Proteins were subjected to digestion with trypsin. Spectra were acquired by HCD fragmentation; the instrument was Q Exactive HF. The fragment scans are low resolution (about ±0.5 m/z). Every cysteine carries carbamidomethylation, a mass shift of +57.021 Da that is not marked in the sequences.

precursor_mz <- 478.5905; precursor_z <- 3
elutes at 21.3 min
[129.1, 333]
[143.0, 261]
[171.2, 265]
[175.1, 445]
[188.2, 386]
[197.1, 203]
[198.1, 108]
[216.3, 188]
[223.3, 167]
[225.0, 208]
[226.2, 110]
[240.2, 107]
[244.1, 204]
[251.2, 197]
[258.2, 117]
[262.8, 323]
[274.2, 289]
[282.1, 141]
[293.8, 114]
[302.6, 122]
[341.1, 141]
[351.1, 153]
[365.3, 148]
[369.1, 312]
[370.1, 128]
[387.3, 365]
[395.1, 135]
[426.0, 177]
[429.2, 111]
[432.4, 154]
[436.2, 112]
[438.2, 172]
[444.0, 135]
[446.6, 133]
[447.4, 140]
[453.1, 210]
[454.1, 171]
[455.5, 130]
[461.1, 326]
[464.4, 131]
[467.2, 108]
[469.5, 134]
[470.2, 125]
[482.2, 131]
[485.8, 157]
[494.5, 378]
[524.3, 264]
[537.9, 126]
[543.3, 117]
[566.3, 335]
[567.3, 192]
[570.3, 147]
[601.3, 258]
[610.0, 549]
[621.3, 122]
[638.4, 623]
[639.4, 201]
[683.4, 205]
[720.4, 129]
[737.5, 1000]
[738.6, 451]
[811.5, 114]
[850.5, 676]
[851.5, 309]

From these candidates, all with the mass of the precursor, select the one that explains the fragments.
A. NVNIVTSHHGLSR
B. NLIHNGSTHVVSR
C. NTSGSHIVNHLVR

Choose C, NTSGSHIVNHLVR. b and y ion matches: 5 for A, 3 for B and 17 for C.

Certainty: secure, 99%
Peak identities:
m/z 175.1: y1
m/z 188.2: a2
m/z 262.8: y4^2
m/z 274.2: y2
m/z 369.1: y6^2
m/z 387.3: y3
m/z 426.0: y7^2
m/z 429.2: b5-H2O
m/z 494.5: y8^2
m/z 524.3: y4
m/z 537.9: y9^2
m/z 566.3: y10^2
m/z 610.0: y11^2
m/z 621.3: y5-NH3 or b12-H2O^2
m/z 638.4: y5
m/z 639.4: y5 iso1
m/z 720.4: y6-NH3
m/z 737.5: y6
m/z 738.6: y6 iso1
m/z 850.5: y7
m/z 851.5: y7 iso1